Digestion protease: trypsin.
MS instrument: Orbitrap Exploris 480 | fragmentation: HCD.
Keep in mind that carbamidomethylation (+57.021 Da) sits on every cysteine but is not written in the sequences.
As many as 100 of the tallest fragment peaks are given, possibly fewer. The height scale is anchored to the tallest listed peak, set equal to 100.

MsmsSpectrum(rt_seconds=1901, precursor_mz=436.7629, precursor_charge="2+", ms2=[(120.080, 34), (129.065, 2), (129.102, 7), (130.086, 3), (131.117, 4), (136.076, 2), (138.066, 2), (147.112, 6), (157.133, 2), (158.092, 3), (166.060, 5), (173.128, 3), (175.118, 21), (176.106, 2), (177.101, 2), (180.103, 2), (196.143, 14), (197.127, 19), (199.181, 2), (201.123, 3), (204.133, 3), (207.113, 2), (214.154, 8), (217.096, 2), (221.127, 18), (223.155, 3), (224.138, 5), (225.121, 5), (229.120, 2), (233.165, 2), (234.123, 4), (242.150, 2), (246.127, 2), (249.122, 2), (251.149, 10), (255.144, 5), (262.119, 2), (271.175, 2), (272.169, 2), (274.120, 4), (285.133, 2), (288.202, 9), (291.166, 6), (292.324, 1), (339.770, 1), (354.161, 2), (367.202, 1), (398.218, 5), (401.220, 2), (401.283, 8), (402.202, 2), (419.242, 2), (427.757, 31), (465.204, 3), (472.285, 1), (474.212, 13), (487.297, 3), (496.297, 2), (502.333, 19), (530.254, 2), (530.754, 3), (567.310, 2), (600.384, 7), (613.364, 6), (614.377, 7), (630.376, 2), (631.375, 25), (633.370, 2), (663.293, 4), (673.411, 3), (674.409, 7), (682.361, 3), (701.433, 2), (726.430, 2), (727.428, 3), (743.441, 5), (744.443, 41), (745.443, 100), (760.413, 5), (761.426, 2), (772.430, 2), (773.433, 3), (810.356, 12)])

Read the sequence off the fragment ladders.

At charge 2+, a precursor m/z of 436.7629 gives a neutral mass of 871.511 Da.

Starting from water plus a proton (19.018), the y series reads from the C-terminus:
y1 175.118: +156.100 = R
y2 288.202: +113.084 = L/I
y3 401.283: +113.081 = L/I
y4 502.333: +101.050 = T
y5 631.375: +129.042 = E
Delta (MH+ - last y): 241.14 = perhaps L/I + Q (order unknown)

The steps fix <gap 241.14>ETLLR, where a mass stands for residues that they leave open. Any L could be I.

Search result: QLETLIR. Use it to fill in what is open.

Gap 241.14 -> QL (241.143)
Whole peptide: calculated 871.513 Da, measured 871.511.

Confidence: 0.98
Interpreted peaks: {"427.757": "prec-H2O²⁺", "631.375": "y5", "175.118": "y1", "502.333": "y4", "288.202": "y2", "401.283": "y3", "214.154": "a2", "613.364": "y5-H2O", "224.138": "b2-H2O", "225.121": "b2-NH3", "158.092": "y1-NH3", "727.428": "y6-NH3", "242.150": "b2", "271.175": "y2-NH3", "354.161": "b3-NH3", "567.310": "b5-H2O"}